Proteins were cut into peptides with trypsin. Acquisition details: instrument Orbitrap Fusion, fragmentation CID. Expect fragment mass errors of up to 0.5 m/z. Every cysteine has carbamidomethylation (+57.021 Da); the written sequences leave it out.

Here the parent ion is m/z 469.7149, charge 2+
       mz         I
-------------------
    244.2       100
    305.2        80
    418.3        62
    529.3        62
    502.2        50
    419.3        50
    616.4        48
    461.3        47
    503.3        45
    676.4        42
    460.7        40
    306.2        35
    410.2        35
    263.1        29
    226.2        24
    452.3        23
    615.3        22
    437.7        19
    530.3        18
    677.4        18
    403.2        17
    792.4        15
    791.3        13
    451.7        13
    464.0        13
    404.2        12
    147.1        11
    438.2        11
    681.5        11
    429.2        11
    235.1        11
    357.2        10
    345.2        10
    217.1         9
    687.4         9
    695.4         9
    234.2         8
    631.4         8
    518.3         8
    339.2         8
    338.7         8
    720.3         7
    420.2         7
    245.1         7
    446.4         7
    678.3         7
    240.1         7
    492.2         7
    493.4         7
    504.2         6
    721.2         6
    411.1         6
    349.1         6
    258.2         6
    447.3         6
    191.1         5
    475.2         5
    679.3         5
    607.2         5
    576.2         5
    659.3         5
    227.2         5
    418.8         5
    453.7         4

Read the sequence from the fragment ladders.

The precursor has m/z 469.7149 and charge 2+, which gives a neutral mass of 937.415 Da.

y ladder, starting at 19.018 for water plus a proton, read from the C-terminus:
y1 147.1: +128.1 = K/Q
y2 244.2: +97.1 = P
y3 345.2: +101.0 = T
y5 529.3: +184.1 = a gap (could be A + L/I, or P + S, in either order)
y6 676.4: +147.1 = a mass that would fit F, or M(+15.99)
y7 791.3: +114.9 = D
Spacing between the final y ion and MH+: 147.1 = F

b ions in order from the N-terminus, measured from a proton (1.007):
b2 263.1: +262.1 = a gap (could be D + F, or D + M(+15.99), or M + M, or V + Y, in either order)
b3 410.2: +147.1 = a mass that would fit F, or M(+15.99)
b? 695.4: +285.2 = a gap (could be E + R, or V + W, in either order)
b? 792.4: +97.0 = P
From the end of the b ladder to the whole peptide (MH+, less water): 128.0 = K/Q

These singly charged ions give only part of the sequence: FD<147.1><184.1>TP(K/Q).

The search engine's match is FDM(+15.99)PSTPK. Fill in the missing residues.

- M(+15.99): calculated 147.035, observed 147.1
- PS: calculated 184.085, observed 184.1
Whole peptide: calculated 937.422 Da, measured 937.415.

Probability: 99%
Fragment matches: {"y1": 147.1, "y2": 244.2, "y3": 345.2, "y5": 529.3, "y6": 676.4, "y6++": 338.7, "y7": 791.3, "b2": 263.1, "b3": 410.2, "b6": 695.4, "b7": 792.4, "y2-H2O": 226.2, "y6-NH3": 659.3, "b5-H2O": 576.2, "a2": 235.1, "p-H2O++": 460.7, "b3 iso1": 411.1, "y5 iso1": 530.3, "y6 iso1": 677.4}